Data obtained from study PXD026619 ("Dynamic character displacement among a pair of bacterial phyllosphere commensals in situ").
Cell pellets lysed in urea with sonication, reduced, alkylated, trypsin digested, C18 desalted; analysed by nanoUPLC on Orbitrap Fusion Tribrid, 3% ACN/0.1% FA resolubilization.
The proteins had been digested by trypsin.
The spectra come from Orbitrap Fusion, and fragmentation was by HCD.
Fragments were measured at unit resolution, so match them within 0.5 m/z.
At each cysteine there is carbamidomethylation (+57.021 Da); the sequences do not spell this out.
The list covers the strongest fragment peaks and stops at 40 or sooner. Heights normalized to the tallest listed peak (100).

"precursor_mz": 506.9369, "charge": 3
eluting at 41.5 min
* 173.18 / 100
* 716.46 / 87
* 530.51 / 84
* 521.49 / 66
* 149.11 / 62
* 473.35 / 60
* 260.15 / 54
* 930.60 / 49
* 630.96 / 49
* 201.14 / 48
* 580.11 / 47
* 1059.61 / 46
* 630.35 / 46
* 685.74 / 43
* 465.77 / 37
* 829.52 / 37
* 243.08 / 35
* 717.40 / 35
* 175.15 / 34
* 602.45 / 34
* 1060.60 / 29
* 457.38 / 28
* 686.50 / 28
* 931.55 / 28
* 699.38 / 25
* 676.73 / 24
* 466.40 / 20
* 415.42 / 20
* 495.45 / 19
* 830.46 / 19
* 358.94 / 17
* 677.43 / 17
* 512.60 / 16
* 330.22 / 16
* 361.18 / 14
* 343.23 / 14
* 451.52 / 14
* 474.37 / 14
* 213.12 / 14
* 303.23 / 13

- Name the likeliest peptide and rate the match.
  MQTVETLNEGLKR
Certainty: 0.99
Competing matches: none close

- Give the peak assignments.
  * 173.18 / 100 ?
* 716.46 / 87 y6
* 530.51 / 84 y9 2+
* 521.49 / 66 ?
* 149.11 / 62 ?
* 473.35 / 60 y4
* 260.15 / 54 b2
* 930.60 / 49 y8
* 630.96 / 49 ?
* 201.14 / 48 ?
* 580.11 / 47 y10 2+
* 1059.61 / 46 y9
* 630.35 / 46 y11 2+
* 685.74 / 43 ?
* 465.77 / 37 y8 2+
* 829.52 / 37 y7
* 243.08 / 35 b2-NH3
* 717.40 / 35 y6 isotope
* 175.15 / 34 y1
* 602.45 / 34 y5
* 1060.60 / 29 y9 isotope
* 457.38 / 28 ?
* 686.50 / 28 ?
* 931.55 / 28 y8 isotope
* 699.38 / 25 y6-NH3
* 676.73 / 24 ?
* 466.40 / 20 ?
* 415.42 / 20 y7 2+
* 495.45 / 19 ?
* 830.46 / 19 y7 isotope
* 358.94 / 17 y6 2+
* 677.43 / 17 ?
* 512.60 / 16 ?
* 330.22 / 16 ?
* 361.18 / 14 b3
* 343.23 / 14 b3-H2O
* 451.52 / 14 ?
* 474.37 / 14 y4 isotope
* 213.12 / 14 ?
* 303.23 / 13 y2

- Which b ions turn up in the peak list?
  b2 and b3.

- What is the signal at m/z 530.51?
  You are looking at y9 2+ at m/z 530.51, which corresponds to the last 9 residues (ETLNEGLKR), charge 2+.

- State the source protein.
  Trigger factor (tig, A0ABU5LRN5, Sphingomonas sanguinis), residues 1 to 13 (other genes whose proteins hold it: 1).